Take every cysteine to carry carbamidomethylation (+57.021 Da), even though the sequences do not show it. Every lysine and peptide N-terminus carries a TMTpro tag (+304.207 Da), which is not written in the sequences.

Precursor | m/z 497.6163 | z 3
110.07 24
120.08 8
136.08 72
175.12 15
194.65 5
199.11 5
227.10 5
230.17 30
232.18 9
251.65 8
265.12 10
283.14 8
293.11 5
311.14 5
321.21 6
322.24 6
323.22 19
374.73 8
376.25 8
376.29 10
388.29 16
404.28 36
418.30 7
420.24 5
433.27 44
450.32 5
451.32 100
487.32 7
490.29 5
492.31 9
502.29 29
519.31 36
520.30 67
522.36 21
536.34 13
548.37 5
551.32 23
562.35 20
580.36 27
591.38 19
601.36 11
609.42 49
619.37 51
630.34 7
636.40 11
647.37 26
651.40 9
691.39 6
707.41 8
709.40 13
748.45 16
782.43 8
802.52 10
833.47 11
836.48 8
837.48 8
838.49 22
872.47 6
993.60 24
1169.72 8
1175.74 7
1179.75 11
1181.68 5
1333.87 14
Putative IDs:
- QSVYEEK (confidence 0.99)
PTMs: only the fixed ones | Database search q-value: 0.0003 | Protein's organism: Mus musculus | Residues the ladder does not order: none
Peaks accounted for:
y1: 451.32
y2: 580.36
y3: 709.40
y4: 872.47
b1: 433.27
b2: 520.30
b3: 619.37
b4: 782.43
y2-H2O: 562.35
y3-H2O: 691.39
b2-H2O: 502.29
b3-H2O: 601.36
a2: 492.31
a3: 591.38
int. YE-CO: 265.12
int. YE: 293.11
immonium Y: 136.08

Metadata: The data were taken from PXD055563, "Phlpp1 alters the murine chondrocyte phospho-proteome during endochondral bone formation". Sample organism: Mus musculus. The sample: material: chondrocytes; extract: total protein (unenriched); fraction: 10. Proteins were proteolysed with trypsin. Measurements were performed with Orbitrap Fusion Lumos as the instrument.